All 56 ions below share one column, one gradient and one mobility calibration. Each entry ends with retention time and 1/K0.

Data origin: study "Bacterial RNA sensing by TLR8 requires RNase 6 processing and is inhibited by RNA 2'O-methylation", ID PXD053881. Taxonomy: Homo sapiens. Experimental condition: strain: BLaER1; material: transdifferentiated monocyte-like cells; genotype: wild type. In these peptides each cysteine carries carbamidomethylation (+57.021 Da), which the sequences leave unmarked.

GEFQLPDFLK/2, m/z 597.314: 82.8 min, 1/K0 0.909
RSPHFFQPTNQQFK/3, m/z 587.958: 26.6 min, 1/K0 0.848
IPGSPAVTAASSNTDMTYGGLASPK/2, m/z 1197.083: 60.5 min, 1/K0 1.232
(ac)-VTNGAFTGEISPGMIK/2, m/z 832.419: 72.7 min, 1/K0 1.047
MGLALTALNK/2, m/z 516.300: 55.9 min, 1/K0 0.845
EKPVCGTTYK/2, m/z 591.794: 6.5 min, 1/K0 0.879
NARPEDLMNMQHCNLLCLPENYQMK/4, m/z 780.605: 74.8 min, 1/K0 0.867
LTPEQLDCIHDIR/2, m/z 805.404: 48.9 min, 1/K0 1.095
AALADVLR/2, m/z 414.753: 42.1 min, 1/K0 0.776
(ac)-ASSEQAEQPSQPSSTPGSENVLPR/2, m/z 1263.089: 48.8 min, 1/K0 1.269
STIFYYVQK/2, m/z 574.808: 51.4 min, 1/K0 0.876
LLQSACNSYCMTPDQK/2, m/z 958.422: 37.6 min, 1/K0 1.094
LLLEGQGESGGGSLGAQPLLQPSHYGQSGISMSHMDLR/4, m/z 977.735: 75.8 min, 1/K0 1.196
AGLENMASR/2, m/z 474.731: 16.1 min, 1/K0 0.799
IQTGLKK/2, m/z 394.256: 5.6 min, 1/K0 0.746
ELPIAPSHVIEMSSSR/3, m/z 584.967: 58.3 min, 1/K0 0.831
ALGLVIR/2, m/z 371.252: 42.8 min, 1/K0 0.743
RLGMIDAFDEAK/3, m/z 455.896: 52.4 min, 1/K0 0.758
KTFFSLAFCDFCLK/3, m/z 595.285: 84.8 min, 1/K0 0.812
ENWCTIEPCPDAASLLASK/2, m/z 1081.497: 76.6 min, 1/K0 1.200
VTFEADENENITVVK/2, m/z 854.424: 52.5 min, 1/K0 1.062
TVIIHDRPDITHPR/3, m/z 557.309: 19.5 min, 1/K0 0.829
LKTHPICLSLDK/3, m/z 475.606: 36.9 min, 1/K0 0.865
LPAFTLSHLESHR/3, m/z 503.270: 47.3 min, 1/K0 0.782
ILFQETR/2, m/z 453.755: 29.8 min, 1/K0 0.806
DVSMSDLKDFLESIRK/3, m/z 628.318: 84.9 min, 1/K0 0.867
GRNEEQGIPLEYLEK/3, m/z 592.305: 54.7 min, 1/K0 0.804
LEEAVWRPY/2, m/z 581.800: 53.9 min, 1/K0 0.875
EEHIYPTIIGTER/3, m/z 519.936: 45.3 min, 1/K0 0.777
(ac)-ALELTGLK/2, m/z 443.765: 56.5 min, 1/K0 0.788
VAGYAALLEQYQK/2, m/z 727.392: 66.7 min, 1/K0 0.997
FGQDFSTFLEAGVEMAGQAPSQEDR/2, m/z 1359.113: 89.1 min, 1/K0 1.350
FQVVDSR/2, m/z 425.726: 17.6 min, 1/K0 0.776
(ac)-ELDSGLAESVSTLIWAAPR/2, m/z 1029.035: 94.8 min, 1/K0 1.167
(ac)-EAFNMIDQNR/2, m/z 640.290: 54.3 min, 1/K0 0.923
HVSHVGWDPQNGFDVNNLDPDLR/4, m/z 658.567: 70.2 min, 1/K0 0.929
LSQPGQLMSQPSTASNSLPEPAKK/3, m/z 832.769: 47.1 min, 1/K0 1.043
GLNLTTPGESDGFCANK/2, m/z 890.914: 52.3 min, 1/K0 1.075
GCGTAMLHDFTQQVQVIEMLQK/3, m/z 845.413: 85.7 min, 1/K0 0.966
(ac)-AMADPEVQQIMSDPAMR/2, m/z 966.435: 74.6 min, 1/K0 1.109
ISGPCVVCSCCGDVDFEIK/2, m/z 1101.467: 68.1 min, 1/K0 1.194
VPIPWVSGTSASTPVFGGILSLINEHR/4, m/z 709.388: 93.7 min, 1/K0 0.999
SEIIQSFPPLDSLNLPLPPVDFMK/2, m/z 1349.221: 95.1 min, 1/K0 1.403
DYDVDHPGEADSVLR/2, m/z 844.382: 40.7 min, 1/K0 1.060
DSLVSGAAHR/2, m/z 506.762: 9.2 min, 1/K0 0.843
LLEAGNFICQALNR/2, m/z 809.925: 78.6 min, 1/K0 1.031
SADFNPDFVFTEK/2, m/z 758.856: 72.3 min, 1/K0 1.001
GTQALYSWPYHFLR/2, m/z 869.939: 75.7 min, 1/K0 1.162
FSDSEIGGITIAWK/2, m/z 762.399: 77.3 min, 1/K0 1.007
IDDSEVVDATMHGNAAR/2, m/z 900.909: 41.2 min, 1/K0 1.168
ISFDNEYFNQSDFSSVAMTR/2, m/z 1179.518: 80.3 min, 1/K0 1.250
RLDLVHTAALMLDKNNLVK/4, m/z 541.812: 75.9 min, 1/K0 0.859
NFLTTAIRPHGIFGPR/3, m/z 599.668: 65.1 min, 1/K0 0.870
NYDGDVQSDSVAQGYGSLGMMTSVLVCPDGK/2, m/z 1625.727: 86.3 min, 1/K0 1.463
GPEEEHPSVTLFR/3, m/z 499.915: 40.9 min, 1/K0 0.818
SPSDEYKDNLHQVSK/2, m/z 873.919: 13.9 min, 1/K0 1.072